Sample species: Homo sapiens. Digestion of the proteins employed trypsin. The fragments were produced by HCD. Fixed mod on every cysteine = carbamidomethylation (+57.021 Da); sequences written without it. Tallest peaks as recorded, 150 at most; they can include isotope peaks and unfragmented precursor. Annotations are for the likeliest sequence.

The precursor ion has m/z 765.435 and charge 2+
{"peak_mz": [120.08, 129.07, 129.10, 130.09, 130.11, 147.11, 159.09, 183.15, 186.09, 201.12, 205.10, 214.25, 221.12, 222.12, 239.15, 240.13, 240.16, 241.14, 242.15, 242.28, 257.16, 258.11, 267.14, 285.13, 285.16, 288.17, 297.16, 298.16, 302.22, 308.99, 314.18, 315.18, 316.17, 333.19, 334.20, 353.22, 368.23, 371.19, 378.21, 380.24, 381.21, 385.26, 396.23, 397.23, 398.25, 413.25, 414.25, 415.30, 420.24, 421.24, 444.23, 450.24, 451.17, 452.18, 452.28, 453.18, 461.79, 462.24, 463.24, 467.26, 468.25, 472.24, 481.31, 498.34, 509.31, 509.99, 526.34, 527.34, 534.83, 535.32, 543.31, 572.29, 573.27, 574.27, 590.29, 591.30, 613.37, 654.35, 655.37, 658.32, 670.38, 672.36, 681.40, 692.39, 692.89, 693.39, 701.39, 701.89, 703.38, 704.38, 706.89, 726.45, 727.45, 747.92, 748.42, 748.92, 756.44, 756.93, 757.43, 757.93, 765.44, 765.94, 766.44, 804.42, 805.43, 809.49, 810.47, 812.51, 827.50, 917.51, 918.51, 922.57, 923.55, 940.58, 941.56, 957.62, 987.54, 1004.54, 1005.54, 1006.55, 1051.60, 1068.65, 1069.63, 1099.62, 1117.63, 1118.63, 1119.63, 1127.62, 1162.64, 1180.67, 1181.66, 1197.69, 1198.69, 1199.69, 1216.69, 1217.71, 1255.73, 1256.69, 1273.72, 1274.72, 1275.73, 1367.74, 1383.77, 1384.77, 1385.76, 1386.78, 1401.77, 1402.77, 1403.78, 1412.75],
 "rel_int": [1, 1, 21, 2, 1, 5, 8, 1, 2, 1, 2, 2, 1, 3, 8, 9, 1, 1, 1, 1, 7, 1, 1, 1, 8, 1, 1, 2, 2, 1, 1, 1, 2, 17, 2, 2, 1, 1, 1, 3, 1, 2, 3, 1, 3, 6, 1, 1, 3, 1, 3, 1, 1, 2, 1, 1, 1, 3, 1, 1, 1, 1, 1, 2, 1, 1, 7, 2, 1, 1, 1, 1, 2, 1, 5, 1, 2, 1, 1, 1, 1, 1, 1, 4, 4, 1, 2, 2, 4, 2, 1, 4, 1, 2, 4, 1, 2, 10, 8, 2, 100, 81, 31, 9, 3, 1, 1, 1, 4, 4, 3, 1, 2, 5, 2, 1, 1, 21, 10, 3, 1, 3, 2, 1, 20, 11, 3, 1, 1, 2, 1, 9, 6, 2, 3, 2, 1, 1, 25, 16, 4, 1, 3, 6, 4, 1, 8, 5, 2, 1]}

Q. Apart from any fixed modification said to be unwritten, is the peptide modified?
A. No, there is none to report.

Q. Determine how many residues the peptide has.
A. 13 amino acid residues.

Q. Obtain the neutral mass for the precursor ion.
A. Applying (m/z − 1.00728) × 2 yields 1528.855 Da.

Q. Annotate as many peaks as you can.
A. 147.11 y1+ | 333.19 y2+ | 462.24 y3+ | 590.29 y4+ | 703.38 y5+ | 804.42 y6+ | 917.51 y7+ | 1004.54 y8+ | 1117.63 y9+ | 1216.69 y10+ | 1273.72 y11+ | 1401.77 y12+ | 701.39 y12++ | 257.16 b2+ | 314.18 b3+ | 413.25 b4+ | 526.34 b5+ | 613.37 b6+ | 726.45 b7+ | 827.50 b8+ | 940.58 b9+ | 1068.65 b10+ | 534.83 b10++ | 1197.69 b11+ | 1383.77 b12+ | 692.39 b12++ | 129.10 y1-H2O+ | 130.09 y1-NH3+ | 315.18 y2-H2O+ | 316.17 y2-NH3+ | 444.23 y3-H2O+ | 572.29 y4-H2O+ | 573.27 y4-NH3+ | 1099.62 y9-H2O+ | 1256.69 y11-NH3+ | 239.15 b2-H2O+ | 240.13 b2-NH3+ | 297.16 b3-NH3+ | 396.23 b4-NH3+ | 509.31 b5-NH3+ | 809.49 b8-H2O+ | 810.47 b8-NH3+ | 922.57 b9-H2O+ | 461.79 b9-H2O++ | 385.26 a4+ | 498.34 a5+ | 756.44 precursor-H2O++ | 756.93 precursor-NH3++ | 765.44 precursor++ | 186.09 int. QG | 201.12 int. IS | 242.15 int. LQ | 258.11 int. QE | 285.16 int. QGV | 371.19 int. LQE | 472.24 int. TLQE | 159.09 imm(W) | 130.11 y1-H2O+ 13C | 240.16 b2-H2O+ 13C | 241.14 b2-NH3+ 13C | 334.20 y2+ 13C | 414.25 b4+ 13C | 463.24 y3+ 13C | 527.34 b5+ 13C | 574.27 y4-NH3+ 13C | 591.30 y4+ 13C | 692.89 b12++ 13C | 693.39 b12++ 13C2 | 701.89 y12++ 13C | 704.38 y5+ 13C | 727.45 b7+ 13C | 757.43 precursor-NH3++ 13C | 757.93 precursor-NH3++ 13C2 | 765.94 precursor++ 13C | 766.44 precursor++ 13C2 | 805.43 y6+ 13C | 918.51 y7+ 13C | 1005.54 y8+ 13C | 1006.55 y8+ 13C2 | 1118.63 y9+ 13C | 1119.63 y9+ 13C2 | 1198.69 b11+ 13C | 1199.69 b11+ 13C2 | 1274.72 y11+ 13C | 1275.73 y11+ 13C2 | 1402.77 y12+ 13C | 1403.78 y12+ 13C2

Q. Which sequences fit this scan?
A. KQGVISLTLQEWK
How sure: very high, 99%